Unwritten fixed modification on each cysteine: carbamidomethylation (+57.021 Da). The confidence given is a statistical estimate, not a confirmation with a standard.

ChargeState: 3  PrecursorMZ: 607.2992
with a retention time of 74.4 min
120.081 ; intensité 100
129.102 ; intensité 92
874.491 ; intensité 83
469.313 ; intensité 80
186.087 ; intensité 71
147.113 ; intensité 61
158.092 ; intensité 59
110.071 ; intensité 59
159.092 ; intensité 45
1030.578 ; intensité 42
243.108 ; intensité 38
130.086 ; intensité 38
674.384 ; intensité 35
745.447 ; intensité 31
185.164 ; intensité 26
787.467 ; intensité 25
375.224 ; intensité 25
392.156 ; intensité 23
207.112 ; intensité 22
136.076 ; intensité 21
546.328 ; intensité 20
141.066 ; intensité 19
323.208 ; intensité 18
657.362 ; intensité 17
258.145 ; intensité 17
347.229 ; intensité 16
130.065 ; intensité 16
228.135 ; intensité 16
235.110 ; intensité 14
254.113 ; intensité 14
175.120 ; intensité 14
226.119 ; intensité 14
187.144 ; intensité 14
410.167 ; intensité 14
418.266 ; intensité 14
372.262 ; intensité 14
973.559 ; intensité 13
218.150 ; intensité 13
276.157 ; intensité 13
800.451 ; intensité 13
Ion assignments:
147.113 → y1
372.262 → y3
469.313 → y4
800.451 → y7
235.110 → b2
129.102 → y1-H2O
130.086 → y1-NH3
207.112 → a2
323.208 → internal PPK
120.081 → imm F
159.092 → imm W
Peptide: FSVQEQDWETTPPKK (confidence 0.90)
Modified residues: none | Formula: C82H122N20O27 | Theoretical neutral mass: 1818.8788 Da | Precursor error: -1.7 ppm | Bond coverage: 5 of 14 | Protein match: Ribosomal RNA small subunit methyltransferase NEP1 (Emg1, O35130) | Taxon: Mus musculus | Neutral mass: 1818.876 Da | Residues whose order the peaks leave open: F1-S2, V3-W8, E9-T11, P13-K14

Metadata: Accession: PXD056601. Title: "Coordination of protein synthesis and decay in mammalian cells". Source species: Mus musculus. Proteins were proteolysed with trypsin. Spectra from Orbitrap Exploris 480, fragmentation method HCD.